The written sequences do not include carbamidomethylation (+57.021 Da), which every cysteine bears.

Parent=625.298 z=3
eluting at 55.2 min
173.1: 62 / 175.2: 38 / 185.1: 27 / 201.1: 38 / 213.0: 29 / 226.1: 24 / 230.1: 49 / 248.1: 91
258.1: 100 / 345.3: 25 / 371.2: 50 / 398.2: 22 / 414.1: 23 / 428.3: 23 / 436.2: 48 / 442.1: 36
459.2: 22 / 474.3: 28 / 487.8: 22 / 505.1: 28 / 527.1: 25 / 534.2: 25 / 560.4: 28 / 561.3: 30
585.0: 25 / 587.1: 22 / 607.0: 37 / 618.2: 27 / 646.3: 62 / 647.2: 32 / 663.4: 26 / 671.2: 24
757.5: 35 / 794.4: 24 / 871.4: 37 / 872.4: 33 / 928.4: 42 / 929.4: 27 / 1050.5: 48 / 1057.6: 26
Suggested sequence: SCPCLAQEGPQGDLLTK
Confidence: 99%
Modifications: only the fixed ones | Calculated mass: 1872.8710 Da | Intensity explained: 37% | Cleavages seen: 10 of 16 | From protein: Granulysin (GNLY, P22749) | Protein positions: 42-58 | Order not fixed by the main ion series: S1-C4, P10-Q11, G12-D13, T16-K17
Fragment matches:
| m/z | ion |
|---|---|
| 248.1 | y2+ +TK |
| 474.3 | y4+ +LL |
| 646.3 | y6+ +GD |
| 871.4 | y8+ +PQ |
| 436.2 | y8++ |
| 928.4 | y9+ +G |
| 1057.6 | y10+ +E |
| 505.1 | b4+ |
| 618.2 | b5+ +L |
| 345.3 | b6++ +A |
| 757.5 | b14++ |
| 671.2 | b6-H2O+ |
| 647.2 | y6+ 13C |
| 929.4 | y9+ 13C |

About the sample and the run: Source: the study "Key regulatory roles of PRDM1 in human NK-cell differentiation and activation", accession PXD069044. Origin (species): Homo sapiens. Sample conditions: material: primary NK cells; treatment: feeder cell co-culture; time: 7 days. The protease here was trypsin. Setup: Orbitrap Fusion Lumos, HCD. Expect fragment mass errors of up to 0.5 m/z.